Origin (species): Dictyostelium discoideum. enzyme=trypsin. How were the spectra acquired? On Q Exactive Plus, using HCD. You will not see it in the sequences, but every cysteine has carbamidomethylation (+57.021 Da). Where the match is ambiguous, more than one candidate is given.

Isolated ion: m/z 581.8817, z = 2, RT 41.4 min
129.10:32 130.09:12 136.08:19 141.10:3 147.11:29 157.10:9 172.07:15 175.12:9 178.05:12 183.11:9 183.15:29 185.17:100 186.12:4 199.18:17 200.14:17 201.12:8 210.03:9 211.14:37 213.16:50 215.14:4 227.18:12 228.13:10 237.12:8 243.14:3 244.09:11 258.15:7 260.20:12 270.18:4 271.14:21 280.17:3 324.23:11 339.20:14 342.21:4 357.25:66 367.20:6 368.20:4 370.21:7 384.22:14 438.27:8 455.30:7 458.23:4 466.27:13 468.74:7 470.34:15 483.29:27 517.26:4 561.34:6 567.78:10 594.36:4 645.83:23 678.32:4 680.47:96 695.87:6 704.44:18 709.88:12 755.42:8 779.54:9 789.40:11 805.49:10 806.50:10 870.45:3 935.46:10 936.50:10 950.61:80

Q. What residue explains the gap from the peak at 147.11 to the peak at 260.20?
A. For a gap of 113.09, the match is leucine or isoleucine (L/I), with residue mass 113.08.

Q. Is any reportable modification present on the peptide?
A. None.

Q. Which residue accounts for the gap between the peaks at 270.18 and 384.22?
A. The observed gap, 114.04, agrees with the residue mass of asparagine (N), 114.04.

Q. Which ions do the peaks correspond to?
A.
- y1 +K, 147.11
- y2 +L, 260.20
- y3 +P, 357.25
- y4 +L, 470.34
- y6 +PI, 680.47
- y7 +V, 779.54
- y9 +GN, 950.61
- b2 +LV, 213.16
- b3 +G, 270.18
- b4 +N, 384.22
- b5 +V, 483.29
- y1-H2O, 129.10
- y1-NH3, 130.09
- b4-NH3, 367.20
- b5-NH3, 466.27
- a2, 185.17
- a5, 455.30
- int(VG), 157.10
- int(GN), 172.07
- int(PI-CO), 183.15
- int(IL-CO), 199.18
- int(PI), 211.14
- int(IL), 227.18
- int(VGN), 271.14
- int(PIL), 324.23
- int(GNVP), 368.20
- int(VGNV), 370.21

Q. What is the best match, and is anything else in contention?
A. LVGNVPILPLK [confident]

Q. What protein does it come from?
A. Actin-related protein 2/3 complex subunit 3 (arcC, O96624), residues 16 to 26.

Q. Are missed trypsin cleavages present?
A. Zero.

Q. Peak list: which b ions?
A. b2, b3, b4 and b5.